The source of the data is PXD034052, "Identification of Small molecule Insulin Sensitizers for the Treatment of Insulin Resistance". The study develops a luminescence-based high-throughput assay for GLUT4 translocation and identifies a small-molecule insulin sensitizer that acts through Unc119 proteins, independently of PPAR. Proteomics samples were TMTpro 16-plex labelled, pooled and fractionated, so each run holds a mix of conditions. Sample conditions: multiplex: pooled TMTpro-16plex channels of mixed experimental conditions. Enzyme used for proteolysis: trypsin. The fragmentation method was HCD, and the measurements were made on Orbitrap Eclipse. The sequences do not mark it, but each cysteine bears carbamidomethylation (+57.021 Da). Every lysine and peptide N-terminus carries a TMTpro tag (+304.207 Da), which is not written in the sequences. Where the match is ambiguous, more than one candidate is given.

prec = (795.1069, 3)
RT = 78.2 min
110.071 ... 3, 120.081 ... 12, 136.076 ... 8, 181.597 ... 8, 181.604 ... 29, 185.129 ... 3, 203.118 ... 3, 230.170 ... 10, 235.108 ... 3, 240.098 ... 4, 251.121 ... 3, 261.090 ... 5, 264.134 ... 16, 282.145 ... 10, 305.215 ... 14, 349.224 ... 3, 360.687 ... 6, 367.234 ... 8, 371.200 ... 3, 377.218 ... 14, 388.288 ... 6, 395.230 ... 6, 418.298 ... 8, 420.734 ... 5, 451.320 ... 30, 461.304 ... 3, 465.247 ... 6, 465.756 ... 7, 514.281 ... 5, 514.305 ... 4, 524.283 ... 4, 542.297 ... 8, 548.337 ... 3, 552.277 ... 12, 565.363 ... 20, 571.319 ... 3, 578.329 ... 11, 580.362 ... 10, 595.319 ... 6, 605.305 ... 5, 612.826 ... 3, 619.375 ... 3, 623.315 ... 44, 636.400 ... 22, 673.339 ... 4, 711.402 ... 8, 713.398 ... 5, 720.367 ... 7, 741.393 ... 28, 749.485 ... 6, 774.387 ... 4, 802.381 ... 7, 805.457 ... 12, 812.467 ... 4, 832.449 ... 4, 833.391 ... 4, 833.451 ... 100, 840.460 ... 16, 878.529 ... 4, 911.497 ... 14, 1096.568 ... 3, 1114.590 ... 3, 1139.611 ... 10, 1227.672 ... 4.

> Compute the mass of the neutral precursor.
The expression (m/z − 1.00728) × 3 evaluates to 2382.299 Da.

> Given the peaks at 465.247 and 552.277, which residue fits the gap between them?
Here the gap is 87.030, a match for serine (S) with its residue mass of 87.032.

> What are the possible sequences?
CSAPLPPSIFMELANK
Estimated probability: 99%

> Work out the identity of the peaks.
833.451 b5
623.315 b3
451.320 y1
636.400 y3
565.363 y2
264.134 int(PPS-H2O)
305.215 whole tag
120.081 immonium F
805.457 a5
552.277 b2
1139.611 y7-NH3
282.145 int(PPS)
542.297 int(PPSIF)
720.367 b4
749.485 y4
595.319 a3
395.230 int(LPPS)
465.247 b1
261.090 int(ME)
605.305 b3-H2O
878.529 y5
673.339 int(PPSIFM)
524.283 a2
1227.672 b9
619.375 y3-NH3
1114.590 b8
185.129 int(LA)
548.337 y2-NH3